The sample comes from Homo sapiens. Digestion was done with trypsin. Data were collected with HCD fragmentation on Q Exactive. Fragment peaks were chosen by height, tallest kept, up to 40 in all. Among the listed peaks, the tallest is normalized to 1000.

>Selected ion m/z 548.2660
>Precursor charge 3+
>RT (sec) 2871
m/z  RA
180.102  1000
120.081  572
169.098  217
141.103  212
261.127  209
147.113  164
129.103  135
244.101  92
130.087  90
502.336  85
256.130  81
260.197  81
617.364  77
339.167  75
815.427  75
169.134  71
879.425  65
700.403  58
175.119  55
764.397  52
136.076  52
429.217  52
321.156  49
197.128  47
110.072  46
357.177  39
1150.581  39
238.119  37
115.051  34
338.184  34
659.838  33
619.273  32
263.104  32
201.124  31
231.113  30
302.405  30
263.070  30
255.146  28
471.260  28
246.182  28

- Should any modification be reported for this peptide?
  Yes; oxidation on M2, oxidation on M9 and a diglycine remnant of ubiquitin on K11.

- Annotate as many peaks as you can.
  - y1 +K, 147.11
- y2 +L, 260.20
- y3 +K(+114.04), 502.34
- y4 +D, 617.36
- y5 +M(+15.99), 764.40
- y6 +D, 879.43
- b2 +IM(+15.99), 261.13
- b4 +PA, 429.22
- y1-H2O, 129.10
- y1-NH3, 130.09
- y5-CH4SO, 700.40
- y6-CH4SO, 815.43
- y9-CH4SO, 1150.58
- b2-CH4SO, 197.13
- int. PAS-H2O, 238.12
- int. PAS, 256.13
- int. PAST, 357.18
- int. DK(+114.04)L, 471.26
- int. PASTFD, 619.27
- immonium F, 120.08

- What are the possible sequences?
  IM(+15.99)PASTFDM(+15.99)DK(+114.04)LK
Probability correct: 99%

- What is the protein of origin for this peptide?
  Carnosine N-methyltransferase (CARNMT1, Q8N4J0), residues 147 to 159.

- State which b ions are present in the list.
  b2 and b4.